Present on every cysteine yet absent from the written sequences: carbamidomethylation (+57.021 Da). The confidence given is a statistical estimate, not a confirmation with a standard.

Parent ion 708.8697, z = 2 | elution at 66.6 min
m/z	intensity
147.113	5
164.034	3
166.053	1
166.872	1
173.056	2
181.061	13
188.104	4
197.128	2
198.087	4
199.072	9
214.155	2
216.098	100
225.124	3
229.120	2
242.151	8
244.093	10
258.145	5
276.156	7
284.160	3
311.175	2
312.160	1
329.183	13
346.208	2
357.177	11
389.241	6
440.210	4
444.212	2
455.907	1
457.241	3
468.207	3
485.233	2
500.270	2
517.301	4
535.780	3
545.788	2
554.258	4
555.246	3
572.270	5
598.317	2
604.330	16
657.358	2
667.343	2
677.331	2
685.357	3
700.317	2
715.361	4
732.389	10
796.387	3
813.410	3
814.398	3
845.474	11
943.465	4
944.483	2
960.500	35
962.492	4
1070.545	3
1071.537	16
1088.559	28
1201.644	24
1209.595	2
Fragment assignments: 147.113 y1+ +K; 276.156 y2+ +E; 389.241 y3+ +I; 517.301 y4+ +Q; 604.330 y5+ +S; 732.389 y6+ +Q; 845.474 y7+ +L; 960.500 y8+ +D; 1088.559 y9+ +Q; 1201.644 y10+ +I; 216.098 b2+ +SQ; 329.183 b3+ +I; 457.241 b4+ +Q; 572.270 b5+ +D; 685.357 b6+ +L; 813.410 b7+ +Q; 258.145 y2-H2O+; 500.270 y4-NH3+; 715.361 y6-NH3+; 943.465 y8-NH3+; 1070.545 y9-H2O+; 1071.537 y9-NH3+; 535.780 y9-H2O++; 198.087 b2-H2O+; 199.072 b2-NH3+; 311.175 b3-H2O+; 440.210 b4-NH3+; 554.258 b5-H2O+; 555.246 b5-NH3+; 667.343 b6-H2O+; 796.387 b7-NH3+; 188.104 a2+; 657.358 a6+; 214.155 int QI-CO; 229.120 int DL; 242.151 int QI; 244.093 int QD; 357.177 int IQD; 444.212 int DLQS; 485.233 int QIQD
Sequence: SQIQDLQSQIEK
Confidence: 99%
Runners-up: none
PTMs: none
Chemical formula: C59H101N17O23
Error: -0.5 ppm
Matched intensity: 87%
Bond coverage: 10 of 11
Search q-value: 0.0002
Taxon: Ramazzottius varieornatus
Measured neutral mass: 1415.725 Da

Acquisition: The study's record names Ramazzottius varieornatus and Hypsibius exemplaris. Sample conditions: material: storage cells; treatment: starved 48 h. Protein cleavage by trypsin. Acquisition details: instrument Orbitrap Exploris 480, fragmentation HCD.